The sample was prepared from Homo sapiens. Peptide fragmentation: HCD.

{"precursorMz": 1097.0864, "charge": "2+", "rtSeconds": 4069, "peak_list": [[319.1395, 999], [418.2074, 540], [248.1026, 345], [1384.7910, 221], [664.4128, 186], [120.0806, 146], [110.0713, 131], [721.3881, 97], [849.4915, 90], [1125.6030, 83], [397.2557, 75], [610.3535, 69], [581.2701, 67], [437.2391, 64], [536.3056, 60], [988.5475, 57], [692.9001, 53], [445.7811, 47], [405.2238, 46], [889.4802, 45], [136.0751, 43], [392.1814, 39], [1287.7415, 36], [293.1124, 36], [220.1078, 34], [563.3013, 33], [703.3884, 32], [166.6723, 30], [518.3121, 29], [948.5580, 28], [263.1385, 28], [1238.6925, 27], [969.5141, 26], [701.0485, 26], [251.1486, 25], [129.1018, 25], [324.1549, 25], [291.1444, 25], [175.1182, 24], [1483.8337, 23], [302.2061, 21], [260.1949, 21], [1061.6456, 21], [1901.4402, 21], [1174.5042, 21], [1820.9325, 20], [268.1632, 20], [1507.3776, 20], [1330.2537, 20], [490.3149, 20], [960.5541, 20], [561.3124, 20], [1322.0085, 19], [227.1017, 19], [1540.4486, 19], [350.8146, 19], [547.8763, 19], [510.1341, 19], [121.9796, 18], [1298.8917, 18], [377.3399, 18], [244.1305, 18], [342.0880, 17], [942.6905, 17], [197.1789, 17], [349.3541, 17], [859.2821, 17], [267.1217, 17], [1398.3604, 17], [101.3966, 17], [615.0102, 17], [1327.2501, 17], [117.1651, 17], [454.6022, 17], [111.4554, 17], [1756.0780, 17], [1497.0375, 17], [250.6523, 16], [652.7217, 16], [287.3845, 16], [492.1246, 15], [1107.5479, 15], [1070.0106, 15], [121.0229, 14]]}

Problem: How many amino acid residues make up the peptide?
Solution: 20 residues in total.

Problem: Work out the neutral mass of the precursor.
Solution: 2192.158 Da, obtained as 2 × (m/z − 1.00728).

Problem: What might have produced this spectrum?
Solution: [+43.0058]-GFAVYEVPPELVGQPAVHLK (confident, 99%)

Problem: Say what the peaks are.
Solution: 260.1949 (y2 +LK), 397.2557 (y3 +H), 664.4128 (y6 +PAV), 849.4915 (y8 +GQ), 948.5580 (y9 +V), 1061.6456 (y10 +L), 1287.7415 (y12 +PE), 1384.7910 (y13 +P), 692.9001 (y13++), 248.1026 (b2 +[+43.0058]-GF), 319.1395 (b3 +A), 418.2074 (b4 +V), 581.2701 (b5 +Y), 129.1018 (y1-H2O), 220.1078 (a2), 291.1444 (a3), 227.1017 (int. PE), 251.1486 (int. HL), 263.1385 (int. VY), 268.1632 (int. PAV), 293.1124 (int. YE), 324.1549 (int. PPE), 392.1814 (int. VYE), 405.2238 (int. PAVH), 437.2391 (int. PPEL), 536.3056 (int. PPELV), 110.0713 (H immonium), 120.0806 (F immonium), 136.0751 (Y immonium)

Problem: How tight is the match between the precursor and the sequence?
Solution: That is an error of -2.2 ppm, since the calculated m/z is 1097.0888.

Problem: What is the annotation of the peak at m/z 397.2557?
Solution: What appears at m/z 397.2557 is y3, namely the last 3 residues (HLK), charge 1+.

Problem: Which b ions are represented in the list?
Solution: b2, b3, b4 and b5.